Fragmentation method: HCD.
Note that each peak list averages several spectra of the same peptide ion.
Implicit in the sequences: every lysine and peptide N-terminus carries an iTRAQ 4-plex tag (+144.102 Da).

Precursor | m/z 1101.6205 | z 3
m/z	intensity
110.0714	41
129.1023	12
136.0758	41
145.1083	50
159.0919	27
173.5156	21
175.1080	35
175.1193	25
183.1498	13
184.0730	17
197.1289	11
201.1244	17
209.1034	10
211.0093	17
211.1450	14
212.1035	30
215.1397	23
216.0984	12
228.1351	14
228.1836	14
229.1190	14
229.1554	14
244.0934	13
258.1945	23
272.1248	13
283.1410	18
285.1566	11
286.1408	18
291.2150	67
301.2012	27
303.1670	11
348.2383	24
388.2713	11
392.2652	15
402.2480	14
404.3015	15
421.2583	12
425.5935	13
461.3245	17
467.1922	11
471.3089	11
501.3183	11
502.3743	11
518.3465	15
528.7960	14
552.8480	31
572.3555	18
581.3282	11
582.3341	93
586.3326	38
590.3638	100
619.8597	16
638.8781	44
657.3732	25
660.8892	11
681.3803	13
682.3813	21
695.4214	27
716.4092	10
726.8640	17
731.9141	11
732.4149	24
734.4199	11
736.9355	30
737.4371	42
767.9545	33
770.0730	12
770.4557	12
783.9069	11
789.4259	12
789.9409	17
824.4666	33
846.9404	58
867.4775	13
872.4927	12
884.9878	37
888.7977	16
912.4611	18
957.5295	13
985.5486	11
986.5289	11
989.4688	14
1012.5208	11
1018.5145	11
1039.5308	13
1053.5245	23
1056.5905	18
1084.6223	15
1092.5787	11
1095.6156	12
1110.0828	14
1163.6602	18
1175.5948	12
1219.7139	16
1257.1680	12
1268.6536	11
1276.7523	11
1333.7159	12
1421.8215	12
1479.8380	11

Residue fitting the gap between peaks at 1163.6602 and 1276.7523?
The two peaks differ by 113.0921; this matches leucine or isoleucine (L/I), residue mass 113.0841.

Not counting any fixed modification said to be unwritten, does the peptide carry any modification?
No, none to report.

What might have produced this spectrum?
LFLKEEDILTYDLTTDLEKELGK 0.99

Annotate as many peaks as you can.
imm Y	136.0758
cleaved tag	145.1083
b1	258.1945
y1	291.2150
y2	348.2383
y3	461.3245
b3	518.3465
y7++	552.8480
y4-H2O	572.3555
b7++	582.3341
y4	590.3638
b8++	638.8781
y9++	660.8892
b9++	695.4214
b10-H2O++	736.9355
b10-NH3++	737.4371
y11++	767.9545
b12++	884.9878
y14++	957.5295
p-H2O+++	1095.6156
b7	1163.6602
y8	1219.7139
y19++	1257.1680
b8	1276.7523
y10	1421.8215

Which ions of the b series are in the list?
b1, b3, b7, b8, b9 and b12.

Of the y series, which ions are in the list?
y1, y2, y3, y4, y7, y8, y9, y10, y11, y14 and y19.

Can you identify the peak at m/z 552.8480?
m/z 552.8480 is y7++: the last 7 residues (LEKELGK), charge 2+.